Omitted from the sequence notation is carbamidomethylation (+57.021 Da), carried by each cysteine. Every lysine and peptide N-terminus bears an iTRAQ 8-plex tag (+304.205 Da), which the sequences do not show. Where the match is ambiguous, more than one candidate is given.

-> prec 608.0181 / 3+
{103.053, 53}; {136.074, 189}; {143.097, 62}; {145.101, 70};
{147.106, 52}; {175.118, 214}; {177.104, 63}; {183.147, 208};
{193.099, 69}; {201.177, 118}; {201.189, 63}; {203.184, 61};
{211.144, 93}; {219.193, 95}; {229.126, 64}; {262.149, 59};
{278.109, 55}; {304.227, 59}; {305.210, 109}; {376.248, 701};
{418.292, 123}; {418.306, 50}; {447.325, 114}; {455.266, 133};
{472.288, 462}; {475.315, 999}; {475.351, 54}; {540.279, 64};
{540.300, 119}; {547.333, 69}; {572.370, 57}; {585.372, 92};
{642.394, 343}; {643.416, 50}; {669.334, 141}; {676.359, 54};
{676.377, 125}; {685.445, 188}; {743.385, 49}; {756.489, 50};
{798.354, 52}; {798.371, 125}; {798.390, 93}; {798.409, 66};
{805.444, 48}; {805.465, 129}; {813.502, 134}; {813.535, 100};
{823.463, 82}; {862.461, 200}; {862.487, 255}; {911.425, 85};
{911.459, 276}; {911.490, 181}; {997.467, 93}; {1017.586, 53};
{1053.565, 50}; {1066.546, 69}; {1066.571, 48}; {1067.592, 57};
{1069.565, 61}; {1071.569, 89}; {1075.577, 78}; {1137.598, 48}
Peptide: AVPLAGFGYGLPISR [very high]
PTMs: only the fixed ones; Chemical formula: C79[13C]7H136N21[15N]O21; Theoretical neutral mass: 1821.0456 Da; Error: -7.2 ppm; Intensity explained: 57%; Backbone bonds with an ion: 13 of 14; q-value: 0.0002; Organism: Felis catus; Observed mass: 1821.032 Da
Ions assigned: 136.074 is immonium Y; 175.118 is y1; 183.147 is PL-CO internal; 211.144 is PL internal; 262.149 is y2; 305.210 is whole tag; 376.248 is b1; 447.325 is a2; 455.266 is y4-NH3; 472.288 is y4; 475.315 is b2; 572.370 is b3; 585.372 is y5; 642.394 is y6; 685.445 is b4; 756.489 is b5; 805.465 is y7; 813.502 is b6; 862.487 is y8; 1017.586 is b8; 1066.571 is y10; 1137.598 is y11

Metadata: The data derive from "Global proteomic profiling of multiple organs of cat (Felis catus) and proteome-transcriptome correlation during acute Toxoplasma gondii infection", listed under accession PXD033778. In terms of species, the sample is from Felis catus. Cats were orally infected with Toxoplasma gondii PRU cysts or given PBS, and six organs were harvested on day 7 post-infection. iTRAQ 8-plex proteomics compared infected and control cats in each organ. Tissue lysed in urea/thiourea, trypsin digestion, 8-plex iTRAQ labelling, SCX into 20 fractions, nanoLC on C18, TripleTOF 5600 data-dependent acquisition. Sample conditions: time: 7 days post-infection. Digest: trypsin. The experiment used TripleTOF 5600 as its mass spectrometer.